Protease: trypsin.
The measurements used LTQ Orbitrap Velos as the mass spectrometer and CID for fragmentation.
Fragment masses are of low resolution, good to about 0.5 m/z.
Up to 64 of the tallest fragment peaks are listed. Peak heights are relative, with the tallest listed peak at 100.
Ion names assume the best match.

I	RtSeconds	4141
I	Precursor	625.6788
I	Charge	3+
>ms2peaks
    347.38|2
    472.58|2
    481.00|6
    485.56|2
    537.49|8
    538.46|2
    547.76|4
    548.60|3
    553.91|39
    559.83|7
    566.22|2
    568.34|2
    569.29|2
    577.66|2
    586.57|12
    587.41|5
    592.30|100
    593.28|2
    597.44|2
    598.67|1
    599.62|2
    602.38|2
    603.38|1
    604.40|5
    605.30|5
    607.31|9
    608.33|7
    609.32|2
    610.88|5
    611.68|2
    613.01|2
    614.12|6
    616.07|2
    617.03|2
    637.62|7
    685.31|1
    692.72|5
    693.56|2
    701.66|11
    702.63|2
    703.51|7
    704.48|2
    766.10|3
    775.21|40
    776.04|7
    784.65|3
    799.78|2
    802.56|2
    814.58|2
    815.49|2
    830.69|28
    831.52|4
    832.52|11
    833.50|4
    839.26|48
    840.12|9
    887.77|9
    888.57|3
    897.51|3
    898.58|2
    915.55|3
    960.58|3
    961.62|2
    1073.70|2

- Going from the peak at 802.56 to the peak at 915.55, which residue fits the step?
  The gap comes to 112.99. The residue that fits is leucine or isoleucine (L/I), residue mass 113.08.

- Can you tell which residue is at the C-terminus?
  K, lysine.

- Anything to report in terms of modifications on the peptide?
  Negative.

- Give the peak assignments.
  y15+++ at 592.30; y14++ at 839.26; y13++ at 775.21; y14-H2O+++ at 553.91; y7 at 832.52; y12++ at 701.66; y15++ at 887.77; y9++ at 537.49; y11++ at 637.62; y8++ at 481.00; y5 at 604.40; y7 isotope at 833.50; y8 at 960.58; b8 at 915.55; b8-H2O at 897.51; b5 at 602.38; b7 at 802.56; y7-H2O at 814.58; y3 at 347.38; y8 isotope at 961.62; b8-H2O isotope at 898.58

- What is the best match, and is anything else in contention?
  TPQFQTVLKEVQESLK [very strong]

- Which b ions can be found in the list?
  b5, b7 and b8.

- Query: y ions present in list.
  y3, y5, y7, y8, y9, y11, y12, y13, y14 and y15.